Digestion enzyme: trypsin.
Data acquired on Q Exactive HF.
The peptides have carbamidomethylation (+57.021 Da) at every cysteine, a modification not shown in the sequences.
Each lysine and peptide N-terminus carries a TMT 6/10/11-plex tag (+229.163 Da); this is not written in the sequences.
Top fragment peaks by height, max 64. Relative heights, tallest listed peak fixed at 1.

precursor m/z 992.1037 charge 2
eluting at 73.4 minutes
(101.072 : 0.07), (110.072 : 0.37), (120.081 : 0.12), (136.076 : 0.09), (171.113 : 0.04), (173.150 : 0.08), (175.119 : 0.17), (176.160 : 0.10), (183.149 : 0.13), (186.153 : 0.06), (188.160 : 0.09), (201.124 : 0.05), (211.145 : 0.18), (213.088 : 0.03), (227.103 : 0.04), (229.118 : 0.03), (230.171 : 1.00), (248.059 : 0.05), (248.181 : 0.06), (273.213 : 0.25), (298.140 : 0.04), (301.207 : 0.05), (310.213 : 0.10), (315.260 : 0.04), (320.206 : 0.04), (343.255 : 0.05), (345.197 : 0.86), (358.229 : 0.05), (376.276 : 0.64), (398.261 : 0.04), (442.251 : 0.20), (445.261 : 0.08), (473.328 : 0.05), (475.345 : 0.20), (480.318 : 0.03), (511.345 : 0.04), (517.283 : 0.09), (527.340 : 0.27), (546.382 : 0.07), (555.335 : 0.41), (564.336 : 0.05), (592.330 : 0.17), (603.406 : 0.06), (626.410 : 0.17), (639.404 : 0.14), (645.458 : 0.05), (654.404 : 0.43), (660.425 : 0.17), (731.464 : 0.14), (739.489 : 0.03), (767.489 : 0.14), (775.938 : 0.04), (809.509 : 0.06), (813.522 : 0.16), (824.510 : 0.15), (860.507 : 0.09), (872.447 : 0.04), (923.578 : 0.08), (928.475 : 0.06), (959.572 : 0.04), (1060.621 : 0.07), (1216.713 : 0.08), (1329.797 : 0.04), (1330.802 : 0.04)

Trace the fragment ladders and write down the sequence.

Neutral precursor mass: 1982.193 Da, from m/z 992.1037 at charge 2+.

y ions: C-terminus first, starting mass water plus a proton (19.018):
y1 376.276: +357.258 = K(+229.16)
y2 475.345: +99.069 = V
y3 603.406: +128.061 = Q
y4 660.425: +57.019 = G
y5 731.464: +71.039 = A
y6 860.507: +129.043 = E
y7 959.572: +99.065 = V
y8 1060.621: +101.049 = T
y? 1216.713: +156.092 = a gap consistent with R, or G + V
y? 1329.797: +113.084 = L/I
Subtract the last y ion from the whole peptide (MH+): 653.40 = an open gap

b ions read from the N-terminal end; the starting point is a proton (1.007):
b1 345.197: +344.190 = D with the terminal +229.16
b2 442.251: +97.054 = P
b3 555.335: +113.084 = L/I
b4 654.404: +99.069 = V
b5 767.489: +113.085 = L/I
b6 824.510: +57.021 = G
b7 923.578: +99.068 = V

Matched to DPIVIGVTVEAGQVK, 1982.182 Da calc. These steps cannot tell L from I.

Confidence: 0.99
Fragment assignments: {"101.072": "imm. Q", "171.113": "int(IG)", "183.149": "int(PI-CO)", "201.124": "int(VT)", "211.145": "int(PI)", "229.118": "int(VE)", "230.171": "cleaved tag", "310.213": "int(PIV)", "345.197": "b1", "376.276": "y1", "442.251": "b2", "475.345": "y2", "480.318": "int(PIVIG)", "527.340": "a3", "555.335": "b3", "603.406": "y3", "626.410": "a4", "654.404": "b4", "660.425": "y4", "731.464": "y5", "739.489": "a5", "767.489": "b5", "824.510": "b6", "860.507": "y6", "923.578": "b7", "959.572": "y7", "1060.621": "y8", "1216.713": "y10", "1329.797": "y11", "1330.802": "y11 13C"}